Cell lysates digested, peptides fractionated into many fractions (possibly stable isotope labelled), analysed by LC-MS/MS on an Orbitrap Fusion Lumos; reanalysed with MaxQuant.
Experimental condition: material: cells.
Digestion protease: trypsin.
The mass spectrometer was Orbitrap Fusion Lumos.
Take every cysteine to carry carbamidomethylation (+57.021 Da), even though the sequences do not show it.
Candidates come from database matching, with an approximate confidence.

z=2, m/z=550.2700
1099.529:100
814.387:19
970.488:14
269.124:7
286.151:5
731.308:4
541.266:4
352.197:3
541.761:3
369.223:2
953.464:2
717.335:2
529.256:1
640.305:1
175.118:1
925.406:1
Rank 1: ERPSTCPPR
Reliability: 99%
Modifications: only the fixed ones
Precursor mass error: +1.3 ppm
Bond coverage: 6 of 8
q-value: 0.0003
Observed mass: 1098.525 Da
Residues whose order the peaks leave open: S4-T5
Peak identities:
y1	175.118
b2-NH3	269.124
b2	286.151
y3-NH3	352.197
y3	369.223
y4	529.256
precursor-H2O++	541.266
precursor-NH3++	541.761
y6	717.335
b6	731.308
y7	814.387
b8	925.406
y8-NH3	953.464
y8	970.488
precursor	1099.529